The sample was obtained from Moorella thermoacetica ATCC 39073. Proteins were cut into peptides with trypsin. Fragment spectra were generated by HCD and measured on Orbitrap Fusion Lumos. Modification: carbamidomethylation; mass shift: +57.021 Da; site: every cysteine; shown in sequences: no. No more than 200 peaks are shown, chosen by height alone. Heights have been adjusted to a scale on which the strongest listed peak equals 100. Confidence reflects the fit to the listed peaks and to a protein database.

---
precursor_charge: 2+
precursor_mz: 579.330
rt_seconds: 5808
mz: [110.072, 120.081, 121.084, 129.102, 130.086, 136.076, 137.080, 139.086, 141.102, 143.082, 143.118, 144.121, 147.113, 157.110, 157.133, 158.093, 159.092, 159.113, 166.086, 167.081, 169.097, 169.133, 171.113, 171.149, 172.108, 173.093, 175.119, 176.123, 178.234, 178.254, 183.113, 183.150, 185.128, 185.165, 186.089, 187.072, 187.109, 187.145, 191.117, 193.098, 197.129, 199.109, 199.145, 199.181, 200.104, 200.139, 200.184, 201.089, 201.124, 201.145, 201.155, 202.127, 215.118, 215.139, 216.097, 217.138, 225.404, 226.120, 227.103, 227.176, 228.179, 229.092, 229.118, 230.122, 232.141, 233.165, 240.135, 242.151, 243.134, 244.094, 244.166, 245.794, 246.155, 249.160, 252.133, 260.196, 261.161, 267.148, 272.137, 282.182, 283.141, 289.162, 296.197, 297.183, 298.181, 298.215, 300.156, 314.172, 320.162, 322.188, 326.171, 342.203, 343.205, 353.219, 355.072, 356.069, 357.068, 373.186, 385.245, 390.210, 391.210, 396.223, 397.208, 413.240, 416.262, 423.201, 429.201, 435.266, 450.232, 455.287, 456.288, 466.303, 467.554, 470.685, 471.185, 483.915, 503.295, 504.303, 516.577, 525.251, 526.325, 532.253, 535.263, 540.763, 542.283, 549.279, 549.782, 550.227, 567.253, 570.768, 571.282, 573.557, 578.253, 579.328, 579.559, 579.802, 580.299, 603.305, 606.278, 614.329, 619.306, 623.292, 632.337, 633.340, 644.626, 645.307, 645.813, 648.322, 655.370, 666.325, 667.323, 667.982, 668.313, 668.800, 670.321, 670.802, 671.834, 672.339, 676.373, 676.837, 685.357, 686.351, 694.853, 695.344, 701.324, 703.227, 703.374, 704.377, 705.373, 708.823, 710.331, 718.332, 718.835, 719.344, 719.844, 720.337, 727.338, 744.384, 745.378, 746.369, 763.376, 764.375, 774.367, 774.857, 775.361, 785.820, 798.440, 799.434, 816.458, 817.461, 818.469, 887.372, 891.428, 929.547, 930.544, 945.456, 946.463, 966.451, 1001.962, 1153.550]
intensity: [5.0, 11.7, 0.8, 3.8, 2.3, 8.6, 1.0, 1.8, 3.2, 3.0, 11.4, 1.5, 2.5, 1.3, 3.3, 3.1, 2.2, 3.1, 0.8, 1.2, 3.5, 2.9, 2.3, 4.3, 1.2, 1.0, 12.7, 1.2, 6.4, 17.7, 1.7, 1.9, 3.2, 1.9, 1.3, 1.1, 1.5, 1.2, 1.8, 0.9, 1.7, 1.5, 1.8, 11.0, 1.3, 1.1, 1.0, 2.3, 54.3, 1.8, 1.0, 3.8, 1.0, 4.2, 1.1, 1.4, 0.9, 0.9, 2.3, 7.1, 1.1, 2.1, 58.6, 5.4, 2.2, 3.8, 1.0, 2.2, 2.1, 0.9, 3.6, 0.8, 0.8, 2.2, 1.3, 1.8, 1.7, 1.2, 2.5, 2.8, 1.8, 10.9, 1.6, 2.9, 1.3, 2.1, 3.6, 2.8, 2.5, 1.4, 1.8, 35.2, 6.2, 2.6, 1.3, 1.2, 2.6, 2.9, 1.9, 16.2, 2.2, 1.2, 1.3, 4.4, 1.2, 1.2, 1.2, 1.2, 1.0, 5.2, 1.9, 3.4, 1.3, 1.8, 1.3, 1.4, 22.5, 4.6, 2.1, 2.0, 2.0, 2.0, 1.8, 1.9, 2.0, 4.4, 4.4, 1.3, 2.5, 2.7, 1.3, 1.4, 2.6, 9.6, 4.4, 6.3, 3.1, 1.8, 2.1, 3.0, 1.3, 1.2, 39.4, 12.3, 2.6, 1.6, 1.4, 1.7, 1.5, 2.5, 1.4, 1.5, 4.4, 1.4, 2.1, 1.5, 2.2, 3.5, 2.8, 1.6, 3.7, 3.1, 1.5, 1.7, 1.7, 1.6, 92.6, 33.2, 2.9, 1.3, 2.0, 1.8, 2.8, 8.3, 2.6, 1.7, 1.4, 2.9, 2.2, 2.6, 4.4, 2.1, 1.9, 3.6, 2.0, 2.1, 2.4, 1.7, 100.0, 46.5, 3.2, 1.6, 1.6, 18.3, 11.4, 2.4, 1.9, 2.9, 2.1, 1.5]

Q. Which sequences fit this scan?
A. DLILAELTGGR
Match confidence: confident

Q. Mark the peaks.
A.
816.458 → y8
703.374 → y7
229.118 → b2
201.124 → a2
817.461 → y8 M+1
632.337 → y6
342.203 → b3
704.377 → y7 M+1
503.295 → y5
929.547 → y9
390.210 → y4
175.119 → y1
633.340 → y6 M+1
930.544 → y9 M+1
199.181 → int(LI-28)
289.162 → y3
579.328 → precursor(2+)
227.176 → int(LI)
343.205 → b3 M+1
230.122 → b2 M+1
455.287 → b4
504.303 → y5 M+1
215.139 → int(LT)
202.127 → a2 M+1
685.357 → y7-18
157.133 → int(LA-28)
185.128 → int(LA)
818.469 → y8 M+2
158.093 → y1-17
686.351 → y7-17
614.329 → y6-18
373.186 → y4-17
314.172 → int(LAE)
272.137 → y3-17
201.089 → int(AE)
391.210 → y4 M+1
232.141 → y2
298.215 → int(ILA)
243.134 → int(EL)
526.325 → b5
456.288 → b4 M+1
197.129 → int(LT-18)
655.370 → b6
157.110 → y1-18
187.145 → int(LT-28)
176.123 → y1 M+1
216.097 → int(TGG)
228.179 → int(LI) M+1
173.093 → int(AE-28)
200.184 → int(LI-28) M+1

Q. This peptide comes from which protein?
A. Dihydroorotase (pyrC, Q2RK42), residues 218 to 228 (shared; other genes: 1).

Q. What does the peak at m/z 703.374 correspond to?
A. m/z 703.374 is due to y7, that is, the last 7 residues (AELTGGR), charge 1+.

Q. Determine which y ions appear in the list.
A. y1, y2, y3, y4, y5, y6, y7, y8 and y9.

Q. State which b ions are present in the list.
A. b2, b3, b4, b5 and b6.